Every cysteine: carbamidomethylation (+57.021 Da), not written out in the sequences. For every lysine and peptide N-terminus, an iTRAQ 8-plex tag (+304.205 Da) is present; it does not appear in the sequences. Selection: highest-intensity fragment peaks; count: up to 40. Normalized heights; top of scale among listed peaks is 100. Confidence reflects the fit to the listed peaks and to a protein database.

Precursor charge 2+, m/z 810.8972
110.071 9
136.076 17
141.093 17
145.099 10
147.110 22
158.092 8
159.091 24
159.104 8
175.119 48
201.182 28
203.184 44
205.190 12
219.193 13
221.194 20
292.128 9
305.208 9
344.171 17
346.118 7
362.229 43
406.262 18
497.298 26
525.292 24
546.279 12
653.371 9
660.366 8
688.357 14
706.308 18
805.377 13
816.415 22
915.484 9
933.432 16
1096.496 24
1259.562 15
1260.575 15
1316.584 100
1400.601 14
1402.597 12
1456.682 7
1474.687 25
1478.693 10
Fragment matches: 136.076 is Y immonium | 158.092 is y1-NH3 | 159.091 is W immonium | 175.119 is y1 | 292.128 is internal YQ | 344.171 is y2-NH3 | 346.118 is internal CGGA | 362.229 is b1 | 497.298 is a2 | 525.292 is b2 | 546.279 is y5 | 660.366 is a3 | 688.357 is b3 | 706.308 is y6 | 805.377 is y7 | 816.415 is b4 | 915.484 is b5 | 933.432 is y8 | 1096.496 is y9 | 1259.562 is y10 | 1260.575 is b9
First choice: GYYQVCGGAWR
Chance of being right: 0.99
Formula: C66[13C]7H105N20[15N]O19S
Calculated mass: 1619.7822 Da
Error: -1.4 ppm
Bond coverage: 8 of 10
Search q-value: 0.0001
From protein: Uncharacterized protein (C7M84_013623, A0A423SVJ0)
Observed mass: 1619.780 Da
Order taken from the database: G7-A9

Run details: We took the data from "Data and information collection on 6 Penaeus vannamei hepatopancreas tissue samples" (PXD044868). Organism: Penaeus vannamei. Recorded for this sample: material: hepatopancreas; treatment: white spot syndrome virus infection; time: 12 h post infection. Peptides were generated by digestion with trypsin. The data come from Q Exactive HF.